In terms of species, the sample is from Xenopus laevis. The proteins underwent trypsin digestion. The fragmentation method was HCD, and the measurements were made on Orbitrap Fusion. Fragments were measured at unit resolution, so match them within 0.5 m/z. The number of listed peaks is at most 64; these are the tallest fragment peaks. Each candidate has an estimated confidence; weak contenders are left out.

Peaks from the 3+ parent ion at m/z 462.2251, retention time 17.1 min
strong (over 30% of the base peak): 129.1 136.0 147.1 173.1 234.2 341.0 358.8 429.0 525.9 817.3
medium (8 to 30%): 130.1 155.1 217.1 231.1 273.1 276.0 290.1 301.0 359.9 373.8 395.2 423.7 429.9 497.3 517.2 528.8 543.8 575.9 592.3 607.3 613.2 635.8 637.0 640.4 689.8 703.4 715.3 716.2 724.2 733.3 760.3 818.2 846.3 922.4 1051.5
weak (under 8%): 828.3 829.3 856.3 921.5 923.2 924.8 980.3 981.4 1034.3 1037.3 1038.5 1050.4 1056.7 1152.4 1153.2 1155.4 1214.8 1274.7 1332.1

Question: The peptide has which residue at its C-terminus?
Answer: Lysine (K).

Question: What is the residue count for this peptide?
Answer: A total of 12 residues.

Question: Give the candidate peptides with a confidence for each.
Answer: NGYGFINRNDSK
Estimated probability: 99%

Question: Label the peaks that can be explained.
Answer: y1-H2O = 129.1 | imm(Y) = 136.0 | y1 = 147.1 | b2-NH3 = 155.1 | y2-NH3 = 217.1 | y2 = 234.2 | y7^2 = 423.7 | y8^2 = 497.3 | y9^2 = 525.9 | y10^2 = 607.3 | y11^2 = 635.8 | y6-H2O = 715.3 | y6 = 733.3 | y7-H2O = 828.3 | y7-NH3 = 829.3 | y7 = 846.3 | b8 = 922.4 | b8 isotope = 923.2 | y9 = 1050.4

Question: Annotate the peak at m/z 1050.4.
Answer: The peak at m/z 1050.4 comes from y9, that is, the last 9 residues (GFINRNDSK), charge 1+.